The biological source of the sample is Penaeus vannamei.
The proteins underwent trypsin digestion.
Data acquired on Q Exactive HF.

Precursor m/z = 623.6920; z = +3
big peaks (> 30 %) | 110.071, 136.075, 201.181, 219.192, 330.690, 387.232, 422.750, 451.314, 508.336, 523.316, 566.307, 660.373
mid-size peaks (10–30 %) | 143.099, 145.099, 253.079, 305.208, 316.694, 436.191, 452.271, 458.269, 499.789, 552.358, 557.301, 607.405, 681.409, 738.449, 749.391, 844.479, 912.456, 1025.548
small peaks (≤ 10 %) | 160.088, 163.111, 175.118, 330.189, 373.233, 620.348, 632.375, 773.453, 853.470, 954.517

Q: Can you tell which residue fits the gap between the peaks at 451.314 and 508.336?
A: gap=57.022; residue=glycine (G); residue mass=57.021

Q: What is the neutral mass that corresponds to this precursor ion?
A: Neutral mass: 1868.054 Da; formula: (m/z − 1.00728) × 3.

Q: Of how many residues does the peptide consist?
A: 12 residues in total.

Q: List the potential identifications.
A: (+304.21)-FAHLAATDMVGK(+304.21)
Confidence: very strong, 99%

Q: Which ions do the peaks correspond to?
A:
| m/z | ion |
|---|---|
| 330.690 | b_3++ |
| 566.307 | b_8++ |
| 110.071 | immonium H |
| 422.750 | b_5++ |
| 508.336 | y_2 |
| 387.232 | b_4++ |
| 523.316 | b_2 |
| 451.314 | y_1 |
| 660.373 | b_3 |
| 458.269 | b_6++ |
| 305.208 | tag ion |
| 607.405 | y_3 |
| 1025.548 | y_7 |
| 557.301 | b_8-H2O++ |
| 499.789 | b_7-H2O++ |
| 738.449 | y_4 |
| 773.453 | b_4 |
| 954.517 | y_6 |
| 853.470 | y_5 |
| 632.375 | a_3 |

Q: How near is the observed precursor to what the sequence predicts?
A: The error is +5.5 ppm, given a calculated m/z of 623.6886.

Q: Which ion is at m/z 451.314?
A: mz=451.314; ion=y_1; description=the last residue (K), charge 1+

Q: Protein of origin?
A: Complex I-49kD (C7M84_003108, A0A3R7QGI7), residues 434 to 445.